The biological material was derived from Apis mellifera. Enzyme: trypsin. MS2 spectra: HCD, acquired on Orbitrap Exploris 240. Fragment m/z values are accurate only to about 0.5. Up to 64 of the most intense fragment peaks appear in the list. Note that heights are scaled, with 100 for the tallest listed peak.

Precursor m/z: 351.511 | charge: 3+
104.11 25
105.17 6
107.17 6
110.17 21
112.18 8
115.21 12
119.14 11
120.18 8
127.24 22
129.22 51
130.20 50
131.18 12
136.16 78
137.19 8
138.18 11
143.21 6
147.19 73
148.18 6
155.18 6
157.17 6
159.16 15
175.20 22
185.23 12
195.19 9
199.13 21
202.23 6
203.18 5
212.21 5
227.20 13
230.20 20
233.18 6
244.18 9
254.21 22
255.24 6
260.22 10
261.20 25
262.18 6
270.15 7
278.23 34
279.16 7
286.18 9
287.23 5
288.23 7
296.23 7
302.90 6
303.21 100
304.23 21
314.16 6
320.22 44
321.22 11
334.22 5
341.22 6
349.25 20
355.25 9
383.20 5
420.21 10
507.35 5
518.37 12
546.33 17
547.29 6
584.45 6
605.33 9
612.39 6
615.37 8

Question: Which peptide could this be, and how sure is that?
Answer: YRPESAAMK (confidence 0.99)

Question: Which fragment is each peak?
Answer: 104.11 imm. M, 129.22 y1-H2O, 136.16 imm. Y, 147.19 y1, 175.20 y3 2+, 254.21 y5 2+, 260.22 y2-H2O, 261.20 y2-NH3, 278.23 y2, 303.21 b2-NH3, 320.22 b2, 349.25 y3, 420.21 y4, 507.35 y5, 546.33 b4, 547.29 b4 isotope, 615.37 b5-H2O

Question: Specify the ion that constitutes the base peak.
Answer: That peak, m/z 303.21, is b2-NH3: the first 2 residues (YR), charge 1+ after loss of ammonia.

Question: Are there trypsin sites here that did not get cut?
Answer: Count: 0.

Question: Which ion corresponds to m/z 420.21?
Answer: That's y4 at m/z 420.21, in other words the last 4 residues (AAMK), charge 1+.

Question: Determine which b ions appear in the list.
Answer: b2 and b4.